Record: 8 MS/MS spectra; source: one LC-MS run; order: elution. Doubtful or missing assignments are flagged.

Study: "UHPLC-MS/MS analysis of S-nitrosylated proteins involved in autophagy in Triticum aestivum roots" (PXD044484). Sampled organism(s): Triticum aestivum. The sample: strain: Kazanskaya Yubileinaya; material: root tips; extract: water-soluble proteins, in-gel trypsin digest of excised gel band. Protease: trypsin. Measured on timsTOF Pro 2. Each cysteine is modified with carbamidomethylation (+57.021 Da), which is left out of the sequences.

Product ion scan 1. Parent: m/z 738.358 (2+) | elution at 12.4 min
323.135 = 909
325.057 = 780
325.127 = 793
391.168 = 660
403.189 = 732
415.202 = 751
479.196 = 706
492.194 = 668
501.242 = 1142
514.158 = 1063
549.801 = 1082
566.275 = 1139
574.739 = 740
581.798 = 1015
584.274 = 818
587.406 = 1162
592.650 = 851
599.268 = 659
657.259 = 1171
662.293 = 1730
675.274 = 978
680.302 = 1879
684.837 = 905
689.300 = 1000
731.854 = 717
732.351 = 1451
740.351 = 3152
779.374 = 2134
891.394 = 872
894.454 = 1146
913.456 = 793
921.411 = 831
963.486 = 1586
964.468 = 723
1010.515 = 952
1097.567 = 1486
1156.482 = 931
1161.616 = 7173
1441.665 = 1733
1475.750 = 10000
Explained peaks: y10 (1161.616), y6 (779.374), y5 (680.302), y5-H2O (662.293), y8 (963.486), b11-NH3 (1156.482), b6 (584.274)
Ranking:
1. EGQPTAIVDDM[Oxidation]RK, 0.90

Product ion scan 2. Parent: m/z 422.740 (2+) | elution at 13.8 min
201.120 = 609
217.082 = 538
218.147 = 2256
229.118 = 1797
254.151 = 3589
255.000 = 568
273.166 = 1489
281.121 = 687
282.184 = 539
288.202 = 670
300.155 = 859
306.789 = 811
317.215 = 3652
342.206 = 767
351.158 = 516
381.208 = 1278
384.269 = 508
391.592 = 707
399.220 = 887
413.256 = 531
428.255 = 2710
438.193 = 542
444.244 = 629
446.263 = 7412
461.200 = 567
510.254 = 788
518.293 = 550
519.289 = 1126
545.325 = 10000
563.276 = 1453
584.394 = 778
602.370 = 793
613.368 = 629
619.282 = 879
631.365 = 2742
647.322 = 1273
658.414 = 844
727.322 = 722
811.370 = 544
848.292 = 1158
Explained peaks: y5 (545.325), y4 (446.263), y3 (317.215), y4-H2O (428.255), y2 (218.147), internal VE (229.118), y5^2+ (273.166), b4-H2O (381.208), b4 (399.220), b3 (300.155), y6 (658.414), b5-H2O (510.254), y2-NH3 (201.120)
Ranking:
1. EGIVEVAK, 0.99

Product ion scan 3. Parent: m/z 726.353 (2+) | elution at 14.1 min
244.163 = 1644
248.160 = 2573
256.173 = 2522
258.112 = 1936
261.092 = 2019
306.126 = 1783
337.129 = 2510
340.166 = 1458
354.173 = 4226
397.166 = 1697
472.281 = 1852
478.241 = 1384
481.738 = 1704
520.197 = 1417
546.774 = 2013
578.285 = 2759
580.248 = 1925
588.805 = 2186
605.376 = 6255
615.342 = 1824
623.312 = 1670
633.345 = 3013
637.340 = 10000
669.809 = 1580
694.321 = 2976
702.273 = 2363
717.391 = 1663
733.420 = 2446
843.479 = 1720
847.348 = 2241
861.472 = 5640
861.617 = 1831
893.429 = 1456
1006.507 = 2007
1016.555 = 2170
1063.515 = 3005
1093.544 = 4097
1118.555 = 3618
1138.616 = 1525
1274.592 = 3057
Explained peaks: y8 (861.472), y10 (1093.544), y6 (633.345), y2 (248.160), b7-H2O (702.273), y11-H2O^2+ (588.805), b3 (258.112), y6-H2O (615.342)
Ranking:
1. EAGTTMEVVSAQTK, 0.90

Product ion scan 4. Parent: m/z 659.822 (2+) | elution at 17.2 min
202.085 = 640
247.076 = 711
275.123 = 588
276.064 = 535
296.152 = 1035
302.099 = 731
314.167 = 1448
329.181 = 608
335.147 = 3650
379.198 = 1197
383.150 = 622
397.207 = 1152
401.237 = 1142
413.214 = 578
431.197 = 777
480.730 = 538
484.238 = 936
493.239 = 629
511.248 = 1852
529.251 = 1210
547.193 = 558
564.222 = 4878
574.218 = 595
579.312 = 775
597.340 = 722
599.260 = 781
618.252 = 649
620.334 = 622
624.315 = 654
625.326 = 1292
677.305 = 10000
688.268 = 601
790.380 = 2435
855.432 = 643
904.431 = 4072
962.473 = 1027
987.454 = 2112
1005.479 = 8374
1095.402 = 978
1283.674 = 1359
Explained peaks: y5 (677.305), y8 (1005.479), y4 (564.222), y7 (904.431), y2 (335.147), y6 (790.380), y8-H2O (987.454), b5-H2O (511.248), b3 (314.167), b6-NH3 (625.326), b4-H2O (397.207), internal ITN (329.181), y4-NH3 (547.193), internal DC (276.064)
Ranking:
1. EAITNIINDCR, 0.99

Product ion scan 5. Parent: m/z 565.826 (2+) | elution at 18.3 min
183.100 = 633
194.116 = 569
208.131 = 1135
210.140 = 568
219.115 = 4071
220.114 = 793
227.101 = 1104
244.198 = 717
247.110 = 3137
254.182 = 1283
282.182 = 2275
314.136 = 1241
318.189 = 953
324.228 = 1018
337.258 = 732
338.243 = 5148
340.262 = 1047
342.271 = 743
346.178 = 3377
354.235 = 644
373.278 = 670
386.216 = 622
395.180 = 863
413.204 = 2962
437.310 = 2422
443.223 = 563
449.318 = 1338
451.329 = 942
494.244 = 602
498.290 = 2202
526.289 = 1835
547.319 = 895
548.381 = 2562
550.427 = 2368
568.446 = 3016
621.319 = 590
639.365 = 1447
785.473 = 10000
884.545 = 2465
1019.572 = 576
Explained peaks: y7 (785.473), a2 (219.115), b3 (346.178), b2 (247.110), internal VPES (413.204), y8 (884.545), b3-CH4SO (282.182), internal PESVLL (639.365), internal PES (314.136), y3 (373.278)
Ranking:
1. M[Oxidation]VVPESVLLK, 0.90

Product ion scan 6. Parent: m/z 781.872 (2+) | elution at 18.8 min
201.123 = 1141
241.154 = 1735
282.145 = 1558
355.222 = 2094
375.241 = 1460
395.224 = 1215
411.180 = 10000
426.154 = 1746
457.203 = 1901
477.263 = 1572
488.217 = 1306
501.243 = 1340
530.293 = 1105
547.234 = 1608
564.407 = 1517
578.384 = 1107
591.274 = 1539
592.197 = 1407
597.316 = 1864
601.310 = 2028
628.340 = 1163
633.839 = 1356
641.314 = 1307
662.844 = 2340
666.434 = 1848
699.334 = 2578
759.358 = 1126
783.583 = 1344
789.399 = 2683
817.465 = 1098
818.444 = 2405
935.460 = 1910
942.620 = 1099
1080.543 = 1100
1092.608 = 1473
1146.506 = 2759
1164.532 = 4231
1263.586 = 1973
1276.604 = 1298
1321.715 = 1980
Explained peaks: y10 (1164.532), y10-H2O (1146.506), y11 (1263.586), y8 (935.460), b3-H2O (282.145), a2 (201.123)
Ranking:
1. EVAVNDFLQADDAR, 0.60
2. anything else, 0.40

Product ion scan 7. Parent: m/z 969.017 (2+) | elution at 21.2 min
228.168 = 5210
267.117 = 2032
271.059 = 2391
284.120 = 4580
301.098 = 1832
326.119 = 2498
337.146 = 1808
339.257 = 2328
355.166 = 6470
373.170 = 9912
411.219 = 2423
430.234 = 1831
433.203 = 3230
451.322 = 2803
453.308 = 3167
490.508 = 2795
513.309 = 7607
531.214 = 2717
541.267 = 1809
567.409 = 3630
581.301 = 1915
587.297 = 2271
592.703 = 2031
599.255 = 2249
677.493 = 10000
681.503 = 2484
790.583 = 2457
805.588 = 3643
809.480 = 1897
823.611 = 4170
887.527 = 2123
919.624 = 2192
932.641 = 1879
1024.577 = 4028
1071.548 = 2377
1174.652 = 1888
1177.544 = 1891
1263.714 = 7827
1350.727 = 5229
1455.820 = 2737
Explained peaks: b4 (373.170), y13 (1263.714), y5 (513.309), b4-H2O (355.166), y14 (1350.727), b3-H2O (284.120), y10 (1024.577), b6 (587.297)
Ranking:
1. [Acetyl]-ATSAITSPAAPEATLPLAGR, 0.90

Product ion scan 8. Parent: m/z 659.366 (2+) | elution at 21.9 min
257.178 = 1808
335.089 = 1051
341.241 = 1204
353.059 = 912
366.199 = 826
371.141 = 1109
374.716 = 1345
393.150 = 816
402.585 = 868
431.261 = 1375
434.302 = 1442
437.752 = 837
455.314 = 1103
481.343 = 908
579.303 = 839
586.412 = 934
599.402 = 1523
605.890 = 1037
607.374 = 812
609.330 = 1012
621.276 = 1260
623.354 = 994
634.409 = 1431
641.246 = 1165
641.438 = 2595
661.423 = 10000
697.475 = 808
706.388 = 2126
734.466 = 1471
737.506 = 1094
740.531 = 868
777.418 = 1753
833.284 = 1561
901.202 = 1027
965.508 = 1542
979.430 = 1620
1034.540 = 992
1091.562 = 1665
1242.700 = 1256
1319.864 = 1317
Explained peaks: y6 (706.388), y7 (777.418), y10 (1091.562), y9 (1034.540)
Ranking:
1. LLGAWASPFVTR, 0.90